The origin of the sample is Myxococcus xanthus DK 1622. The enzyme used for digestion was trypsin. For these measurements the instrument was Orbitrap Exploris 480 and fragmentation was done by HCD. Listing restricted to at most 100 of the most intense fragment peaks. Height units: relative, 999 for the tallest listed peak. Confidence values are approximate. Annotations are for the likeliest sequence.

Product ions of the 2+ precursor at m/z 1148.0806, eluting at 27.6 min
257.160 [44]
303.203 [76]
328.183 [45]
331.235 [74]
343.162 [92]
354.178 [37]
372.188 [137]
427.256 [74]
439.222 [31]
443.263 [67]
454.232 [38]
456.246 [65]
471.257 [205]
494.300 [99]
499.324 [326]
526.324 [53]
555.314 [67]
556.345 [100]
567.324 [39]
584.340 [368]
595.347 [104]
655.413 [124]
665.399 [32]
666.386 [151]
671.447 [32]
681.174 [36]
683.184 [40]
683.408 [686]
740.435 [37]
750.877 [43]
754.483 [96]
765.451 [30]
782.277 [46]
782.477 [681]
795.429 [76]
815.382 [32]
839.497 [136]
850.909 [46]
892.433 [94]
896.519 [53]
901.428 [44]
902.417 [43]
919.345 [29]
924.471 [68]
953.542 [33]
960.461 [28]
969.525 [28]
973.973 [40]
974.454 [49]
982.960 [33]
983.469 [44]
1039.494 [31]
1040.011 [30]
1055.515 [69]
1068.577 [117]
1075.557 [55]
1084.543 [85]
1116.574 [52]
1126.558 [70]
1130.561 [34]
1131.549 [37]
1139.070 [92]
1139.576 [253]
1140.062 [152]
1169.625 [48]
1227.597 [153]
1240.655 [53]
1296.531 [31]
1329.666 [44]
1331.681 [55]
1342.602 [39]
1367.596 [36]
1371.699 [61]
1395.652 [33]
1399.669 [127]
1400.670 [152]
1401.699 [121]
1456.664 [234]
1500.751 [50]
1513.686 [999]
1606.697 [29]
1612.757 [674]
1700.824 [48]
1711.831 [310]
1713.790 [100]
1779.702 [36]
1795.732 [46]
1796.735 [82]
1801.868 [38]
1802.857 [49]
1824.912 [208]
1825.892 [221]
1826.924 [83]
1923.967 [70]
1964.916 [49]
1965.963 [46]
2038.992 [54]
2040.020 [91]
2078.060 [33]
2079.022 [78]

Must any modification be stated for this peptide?
No modification to report.

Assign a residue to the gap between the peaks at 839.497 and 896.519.
Observed difference: 57.022. Matching residue: glycine (G). Residue mass: 57.021.

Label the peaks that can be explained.
ion	m/z
y3 +LAK	331.235
y4 +Y	494.300
y5 +T	595.347
y6 +A	666.386
y7 +E	795.429
y8 +E	924.471
y9 +M	1055.515
y10 +A	1126.558
y11 +T	1227.597
y12 +D	1342.602
y13 +G	1399.669
y14 +G	1456.664
y15 +G	1513.686
y16 +V	1612.757
y17 +V	1711.831
y18 +L	1824.912
y19 +V	1923.967
y20 +D	2038.992
b2 +KQ	257.160
b3 +D	372.188
b4 +V	471.257
b5 +L	584.340
b6 +V	683.408
b7 +V	782.477
b8 +G	839.497
b9 +G	896.519
b10 +G	953.542
b11 +D	1068.577
b12 +T	1169.625
b13 +A	1240.655
b14 +M	1371.699
b15 +E	1500.751
b15++	750.877
b16++ +E	815.382
b17 +A	1700.824
b17++	850.909
b18 +T	1801.868
b18++	901.428
b19 +Y	1964.916
b19++	982.960
b20++ +L	1039.494
b3-H2O	354.178
b4-NH3	454.232
b5-NH3	567.324
b6-H2O	665.399
b7-NH3	765.451
b18-H2O++	892.433
b19-H2O++	973.973
b19-NH3++	974.454
a4	443.263
a5	556.345
a6	655.413
a7	754.483
precursor-H2O++	1139.070
precursor-NH3++	1139.576
internal QDV	343.162
internal DVLV	427.256
internal QDVL	456.246
b19++ isotope	983.469
y13 isotope	1400.670
b18 isotope	1802.857

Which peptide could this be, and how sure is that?
KQDVLVVGGGDTAMEEATYLAK (very high)